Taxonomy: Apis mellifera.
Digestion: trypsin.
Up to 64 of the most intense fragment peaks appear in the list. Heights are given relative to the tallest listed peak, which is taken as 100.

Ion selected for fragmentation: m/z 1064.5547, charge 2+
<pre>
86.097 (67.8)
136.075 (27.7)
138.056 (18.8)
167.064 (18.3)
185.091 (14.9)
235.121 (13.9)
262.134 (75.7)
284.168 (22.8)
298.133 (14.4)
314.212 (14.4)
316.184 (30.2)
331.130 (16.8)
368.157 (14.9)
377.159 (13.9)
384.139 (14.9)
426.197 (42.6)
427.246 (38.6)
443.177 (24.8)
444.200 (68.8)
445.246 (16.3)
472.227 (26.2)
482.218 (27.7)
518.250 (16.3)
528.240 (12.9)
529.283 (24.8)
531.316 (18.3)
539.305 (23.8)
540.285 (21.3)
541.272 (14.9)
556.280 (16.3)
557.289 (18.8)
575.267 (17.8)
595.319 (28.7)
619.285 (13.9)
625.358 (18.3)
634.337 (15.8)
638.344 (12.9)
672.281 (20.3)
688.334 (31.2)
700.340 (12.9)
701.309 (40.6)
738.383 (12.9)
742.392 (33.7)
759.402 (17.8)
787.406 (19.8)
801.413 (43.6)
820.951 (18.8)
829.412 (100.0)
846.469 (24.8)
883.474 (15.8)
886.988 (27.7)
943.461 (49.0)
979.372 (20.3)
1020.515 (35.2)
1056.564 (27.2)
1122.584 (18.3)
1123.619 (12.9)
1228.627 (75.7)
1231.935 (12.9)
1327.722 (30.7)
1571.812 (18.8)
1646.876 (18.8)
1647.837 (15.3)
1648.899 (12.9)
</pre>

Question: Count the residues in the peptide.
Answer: Residues: 19.

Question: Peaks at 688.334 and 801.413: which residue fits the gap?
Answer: With a residue mass of 113.084, leucine or isoleucine (L/I) matches the gap of 113.079.

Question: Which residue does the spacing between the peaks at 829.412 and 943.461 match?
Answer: Spacing 114.049 -> asparagine (N), residue mass 114.043.

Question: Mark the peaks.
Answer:
262.134 y2 +DK
482.218 y4 +GY
595.319 y5 +I
829.412 y7 +PH
943.461 y8 +N
1056.564 y9 +L
1228.627 y11 +TA
1327.722 y12 +V
1571.812 y14 +ML
444.200 b4
557.289 b5 +L
688.334 b6 +M
801.413 b7 +L
1646.876 b15
426.197 b4-H2O
883.474 b8-NH3
235.121 int. PH
445.246 int. SLML
86.097 L/I immonium
136.075 Y immonium

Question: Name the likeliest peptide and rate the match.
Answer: LNESLMLVTALNPHIGYDK - 99%